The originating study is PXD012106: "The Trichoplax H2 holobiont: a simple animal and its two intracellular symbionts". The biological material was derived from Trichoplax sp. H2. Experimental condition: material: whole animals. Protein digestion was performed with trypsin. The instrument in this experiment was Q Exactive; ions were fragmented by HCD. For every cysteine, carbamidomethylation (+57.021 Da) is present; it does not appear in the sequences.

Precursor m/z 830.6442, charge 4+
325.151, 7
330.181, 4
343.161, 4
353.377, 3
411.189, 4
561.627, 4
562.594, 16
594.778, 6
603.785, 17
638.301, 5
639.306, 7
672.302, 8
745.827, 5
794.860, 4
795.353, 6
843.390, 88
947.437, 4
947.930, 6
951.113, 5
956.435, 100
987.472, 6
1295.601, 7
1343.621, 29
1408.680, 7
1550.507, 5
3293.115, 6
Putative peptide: FSLSSNKEETTAIPEPSSAPSGDEESGRPGQK [60%]
Precursor neutral mass: 3318.548 Da
Peak identities:
325.151, 7 unassigned
330.181, 4 b3-H2O
343.161, 4 int. PSSA
353.377, 3 unassigned
411.189, 4 int. PEPS
561.627, 4 unassigned
562.594, 16 y17³⁺
594.778, 6 unassigned
603.785, 17 b11-H2O²⁺
638.301, 5 unassigned
639.306, 7 b12-H2O²⁺
672.302, 8 y13²⁺
745.827, 5 unassigned
794.860, 4 y16²⁺
795.353, 6 unassigned
843.390, 88 y17²⁺
947.437, 4 y19-H2O²⁺
947.930, 6 y19-NH3²⁺
951.113, 5 unassigned
956.435, 100 y19²⁺
987.472, 6 y9
1295.601, 7 b12
1343.621, 29 y13
1408.680, 7 b13
1550.507, 5 unassigned
3293.115, 6 unassigned